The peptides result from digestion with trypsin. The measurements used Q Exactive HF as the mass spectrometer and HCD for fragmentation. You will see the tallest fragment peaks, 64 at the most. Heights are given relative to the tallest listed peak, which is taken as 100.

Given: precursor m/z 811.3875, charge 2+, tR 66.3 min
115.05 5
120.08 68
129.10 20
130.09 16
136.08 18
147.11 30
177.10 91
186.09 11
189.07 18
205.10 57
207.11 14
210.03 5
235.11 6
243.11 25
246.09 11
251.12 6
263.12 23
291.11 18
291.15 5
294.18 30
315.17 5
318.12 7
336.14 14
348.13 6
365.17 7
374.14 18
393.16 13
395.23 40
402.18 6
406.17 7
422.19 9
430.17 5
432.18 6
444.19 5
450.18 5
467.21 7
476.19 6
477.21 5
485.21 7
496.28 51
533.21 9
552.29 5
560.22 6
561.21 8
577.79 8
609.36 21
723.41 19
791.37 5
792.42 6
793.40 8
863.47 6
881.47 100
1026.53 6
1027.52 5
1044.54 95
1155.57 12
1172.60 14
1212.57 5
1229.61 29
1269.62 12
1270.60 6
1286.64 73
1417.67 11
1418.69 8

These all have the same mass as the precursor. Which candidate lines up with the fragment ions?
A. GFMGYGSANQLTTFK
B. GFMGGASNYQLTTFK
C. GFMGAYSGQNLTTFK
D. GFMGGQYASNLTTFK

D, GFMGGQYASNLTTFK. The matched b and y ions number 11 for A, 13 for B, 12 for C and 16 for D.

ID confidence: 99%
Fragment annotation: 115.05 internal GG, 120.08 imm. F, 129.10 y1-H2O, 130.09 y1-NH3, 136.08 imm. Y, 147.11 y1, 177.10 a2, 186.09 internal GQ, 189.07 internal MG, 205.10 b2, 207.11 internal YA-CO, 235.11 internal YA, 243.11 internal GGQ, 246.09 internal MGG, 294.18 y2, 315.17 internal SNL, 318.12 b3-H2O, 336.14 b3, 365.17 a4, 393.16 b4, 395.23 y3, 406.17 internal GGQY, 422.19 a5, 450.18 b5, 496.28 y4, 560.22 b6-H2O, 561.21 b6-NH3, 577.79 y10-H2O²⁺, 609.36 y5, 723.41 y6, 792.42 y7-H2O, 863.47 y8-H2O, 881.47 y8, 1026.53 y9-H2O, 1027.52 y9-NH3, 1044.54 y9, 1155.57 y10-NH3, 1172.60 y10, 1229.61 y11, 1269.62 y12-NH3, 1286.64 y12, 1417.67 y13